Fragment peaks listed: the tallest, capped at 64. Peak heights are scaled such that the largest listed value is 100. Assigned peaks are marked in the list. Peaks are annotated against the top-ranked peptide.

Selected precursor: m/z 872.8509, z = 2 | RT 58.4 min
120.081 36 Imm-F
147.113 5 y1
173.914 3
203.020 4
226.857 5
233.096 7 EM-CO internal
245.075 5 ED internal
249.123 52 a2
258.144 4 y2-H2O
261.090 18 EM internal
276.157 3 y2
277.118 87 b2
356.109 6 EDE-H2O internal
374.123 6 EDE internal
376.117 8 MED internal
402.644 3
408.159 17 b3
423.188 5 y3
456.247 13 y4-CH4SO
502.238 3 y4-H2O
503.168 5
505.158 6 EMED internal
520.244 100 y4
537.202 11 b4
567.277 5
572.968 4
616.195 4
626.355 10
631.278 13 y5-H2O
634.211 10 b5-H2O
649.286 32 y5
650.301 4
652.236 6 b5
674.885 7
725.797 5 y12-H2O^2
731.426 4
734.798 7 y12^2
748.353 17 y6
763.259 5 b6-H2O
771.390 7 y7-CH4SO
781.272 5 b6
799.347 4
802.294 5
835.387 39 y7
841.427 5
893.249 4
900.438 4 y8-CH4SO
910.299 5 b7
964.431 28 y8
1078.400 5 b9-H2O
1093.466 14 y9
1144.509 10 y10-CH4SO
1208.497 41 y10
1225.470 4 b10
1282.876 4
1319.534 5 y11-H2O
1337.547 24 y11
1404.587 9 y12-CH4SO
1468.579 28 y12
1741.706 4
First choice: FEMEDEESVEPM(+15.99)EK, probability 99%
Elemental formula: C72H109N15O31S2; Monoisotopic mass: 1743.6855 Da; Intensity explained: 90%; Bond coverage: 12 of 13; From protein: Uncharacterized protein (WBGene00277695, A0A2A6BJQ7); Residues: 1565-1578; Neutral mass: 1743.687 Da

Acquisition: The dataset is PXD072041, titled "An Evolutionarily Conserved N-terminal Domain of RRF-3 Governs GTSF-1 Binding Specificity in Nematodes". Species listed for the study: Caenorhabditis briggsae and Pristionchus pacificus. Sample conditions: material: whole animals (gravid adults); genotype: wild type; treatment: IgG control (rabbit IgG); time: adult; extract: immunoprecipitation. The protease here was trypsin. Run on Q Exactive Plus, fragmented with HCD.